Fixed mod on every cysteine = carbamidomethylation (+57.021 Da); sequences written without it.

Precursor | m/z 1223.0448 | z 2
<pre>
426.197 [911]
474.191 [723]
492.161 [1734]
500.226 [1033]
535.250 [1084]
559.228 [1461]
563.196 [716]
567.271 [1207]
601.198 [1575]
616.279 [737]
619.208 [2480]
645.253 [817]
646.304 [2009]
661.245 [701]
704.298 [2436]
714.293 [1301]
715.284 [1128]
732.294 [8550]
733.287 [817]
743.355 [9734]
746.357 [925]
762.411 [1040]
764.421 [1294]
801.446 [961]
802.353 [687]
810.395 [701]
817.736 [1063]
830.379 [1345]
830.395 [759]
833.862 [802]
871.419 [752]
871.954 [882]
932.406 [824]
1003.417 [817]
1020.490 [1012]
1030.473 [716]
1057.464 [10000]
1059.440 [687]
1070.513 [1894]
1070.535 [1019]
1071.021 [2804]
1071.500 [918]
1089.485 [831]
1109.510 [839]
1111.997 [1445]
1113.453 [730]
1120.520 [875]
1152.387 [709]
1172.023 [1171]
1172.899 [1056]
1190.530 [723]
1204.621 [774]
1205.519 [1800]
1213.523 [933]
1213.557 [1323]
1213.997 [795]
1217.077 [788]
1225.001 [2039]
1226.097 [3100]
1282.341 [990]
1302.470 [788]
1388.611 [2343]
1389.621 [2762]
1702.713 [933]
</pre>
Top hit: SCDGAAGLPEVPAESSSSPPGSEVAS - 60%
Precursor neutral mass: 2444.075 Da
Ions assigned:
<pre>
426.197 [911] n/a
474.191 [723] n/a
492.161 [1734] n/a
500.226 [1033] n/a
535.250 [1084] n/a
559.228 [1461] n/a
563.196 [716] n/a
567.271 [1207] PPGSEV internal
601.198 [1575] b7-H2O
616.279 [737] n/a
619.208 [2480] b7
645.253 [817] n/a
646.304 [2009] y7
661.245 [701] n/a
704.298 [2436] a8
714.293 [1301] b8-H2O
715.284 [1128] n/a
732.294 [8550] b8
733.287 [817] n/a
743.355 [9734] y8
746.357 [925] n/a
762.411 [1040] n/a
764.421 [1294] n/a
801.446 [961] n/a
802.353 [687] n/a
810.395 [701] n/a
817.736 [1063] n/a
830.379 [1345] n/a
830.395 [759] y9
833.862 [802] n/a
871.419 [752] n/a
871.954 [882] n/a
932.406 [824] n/a
1003.417 [817] n/a
1020.490 [1012] n/a
1030.473 [716] n/a
1057.464 [10000] b11
1059.440 [687] n/a
1070.513 [1894] n/a
1070.535 [1019] n/a
1071.021 [2804] n/a
1071.500 [918] n/a
1089.485 [831] n/a
1109.510 [839] n/a
1111.997 [1445] n/a
1113.453 [730] n/a
1120.520 [875] n/a
1152.387 [709] n/a
1172.023 [1171] n/a
1172.899 [1056] n/a
1190.530 [723] n/a
1204.621 [774] n/a
1205.519 [1800] n/a
1213.523 [933] n/a
1213.557 [1323] n/a
1213.997 [795] n/a
1217.077 [788] n/a
1225.001 [2039] n/a
1226.097 [3100] n/a
1282.341 [990] n/a
1302.470 [788] n/a
1388.611 [2343] y15
1389.621 [2762] y15 iso1
1702.713 [933] b18
</pre>

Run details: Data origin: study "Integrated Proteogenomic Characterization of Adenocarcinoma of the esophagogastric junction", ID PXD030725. Derived from Homo sapiens. Sample conditions: material: esophagogastric junction tissue. Digestion enzyme: trypsin. Which instrument? autoflex.